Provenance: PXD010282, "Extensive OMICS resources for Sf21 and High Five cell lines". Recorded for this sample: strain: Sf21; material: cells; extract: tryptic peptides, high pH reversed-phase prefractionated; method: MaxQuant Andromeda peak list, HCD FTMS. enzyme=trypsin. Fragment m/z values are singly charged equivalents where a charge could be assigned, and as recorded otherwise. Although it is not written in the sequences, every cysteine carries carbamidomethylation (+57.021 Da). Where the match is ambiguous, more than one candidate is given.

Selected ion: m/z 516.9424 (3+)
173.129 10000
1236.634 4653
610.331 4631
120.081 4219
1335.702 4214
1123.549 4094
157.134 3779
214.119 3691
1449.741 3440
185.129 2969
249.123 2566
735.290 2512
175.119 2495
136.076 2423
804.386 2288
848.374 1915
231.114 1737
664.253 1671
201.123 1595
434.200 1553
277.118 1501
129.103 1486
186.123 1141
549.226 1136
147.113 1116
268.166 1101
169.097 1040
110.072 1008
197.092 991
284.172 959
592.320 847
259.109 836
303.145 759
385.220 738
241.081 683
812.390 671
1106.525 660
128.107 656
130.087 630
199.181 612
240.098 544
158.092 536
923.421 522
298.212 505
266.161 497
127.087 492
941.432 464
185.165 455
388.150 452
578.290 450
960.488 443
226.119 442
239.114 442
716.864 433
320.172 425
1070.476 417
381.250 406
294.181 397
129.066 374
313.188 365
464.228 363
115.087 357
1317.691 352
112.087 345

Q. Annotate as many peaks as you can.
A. y1 (175.12); y5 (578.29); y7 (804.39); y8 (960.49); y9 (1123.55); y10 (1236.63); y11 (1335.70); y12 (1449.74); b2 (214.12); b3 (313.19); y1-17 (158.09); y9-17 (1106.53); y11-18 (1317.69); y12-17^2 (716.86); b2-17 (197.09); a2 (186.12); imm(R-17) (112.09); imm(Y) (136.08)

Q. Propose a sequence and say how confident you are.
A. VNVLYRPENTTSR - almost certain, 99%

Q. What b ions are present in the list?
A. b2 and b3.